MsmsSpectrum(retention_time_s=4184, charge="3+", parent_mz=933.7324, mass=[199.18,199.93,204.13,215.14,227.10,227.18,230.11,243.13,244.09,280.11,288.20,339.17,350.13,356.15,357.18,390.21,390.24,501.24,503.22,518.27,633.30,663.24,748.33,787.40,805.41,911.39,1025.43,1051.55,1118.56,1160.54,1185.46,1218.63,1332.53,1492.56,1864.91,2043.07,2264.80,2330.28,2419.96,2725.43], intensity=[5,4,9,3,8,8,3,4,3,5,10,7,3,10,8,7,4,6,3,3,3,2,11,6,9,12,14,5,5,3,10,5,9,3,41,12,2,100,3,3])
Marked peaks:
* 1025.43 = y8
* 911.39 = y7
* 748.33 = y6
* 356.15 = internal PEE
* 1185.46 = y9
* 805.41 = b7
* 204.13 = y2
* 1332.53 = y10
* 227.18 = b2
* 390.21 = y3
* 787.40 = b7-H2O
* 501.24 = y4-NH3
* 199.18 = a2
* 390.24 = b3
* 1160.54 = b10
* 633.30 = y5
* 1492.56 = y11
* 350.13 = internal YAD
* 518.27 = y4
* 503.22 = internal PEEF
* 663.24 = internal PEEFC(cam)
Interpretation: LLYADQTPEEFC(cam)FC(cam)NYDDQWGK (confidence 99%)
Mods: carbamidomethylation on C12 and carbamidomethylation on C14 | Monoisotopic mass: 2798.1629 Da | Mass error: +4.5 ppm | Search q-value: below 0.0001 | Residues whose order the peaks leave open: A4-T7, P8-E10, G21-K22

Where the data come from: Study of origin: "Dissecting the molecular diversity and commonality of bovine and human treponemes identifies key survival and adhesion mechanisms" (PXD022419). Conditions of this sample: organism: Treponema phagedenis; material: cell pellet. The proteins were cleaved with trypsin. Instrument for these spectra: Q Exactive.